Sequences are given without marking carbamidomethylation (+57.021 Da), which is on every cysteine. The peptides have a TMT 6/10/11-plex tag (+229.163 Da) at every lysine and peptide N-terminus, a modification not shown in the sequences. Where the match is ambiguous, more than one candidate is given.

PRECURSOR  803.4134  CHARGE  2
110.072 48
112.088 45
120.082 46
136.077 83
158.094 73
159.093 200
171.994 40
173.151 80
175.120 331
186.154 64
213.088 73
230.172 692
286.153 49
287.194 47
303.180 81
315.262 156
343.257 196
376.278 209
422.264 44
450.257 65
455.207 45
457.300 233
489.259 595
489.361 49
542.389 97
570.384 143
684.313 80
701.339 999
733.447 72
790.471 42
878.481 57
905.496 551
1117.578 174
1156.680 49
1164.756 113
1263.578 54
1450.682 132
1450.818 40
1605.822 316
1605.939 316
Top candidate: LNLYGDPDWQR (secure, 99%)
Mods: only the fixed ones
Chemical formula: C70[13C]4H109N18[15N]O21
Calculated mass: 1604.8150 Da
Bonds covered: 9 of 10
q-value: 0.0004
Protein: Hydrolase (H16_B0515, Q0K3W2)
Position in protein: 104-114
Order taken from the database: P7-D8
Labelled peaks:
ion	m/z
y1	175.120
y2	303.180
y3	489.259
y5	701.339
y10	1263.578
b1	343.257
b2	457.300
b3	570.384
b4	733.447
b5	790.471
b6	905.496
b8	1117.578
y1-17	158.094
y2-17	286.153
y5-17	684.313
a1	315.262
a3	542.389
parent	1605.822
int(DP)	213.088
Imm-R-17	112.088
Imm-Y	136.077
Imm-W	159.093
whole tag	230.172

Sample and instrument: In terms of species, the sample is from Cupriavidus necator H16. Experimental condition: strain: H16; material: cells. The digestion used trypsin. Mass spectrometer used: Q Exactive. Fragments with a clear isotope pattern were recalculated as singly charged ions.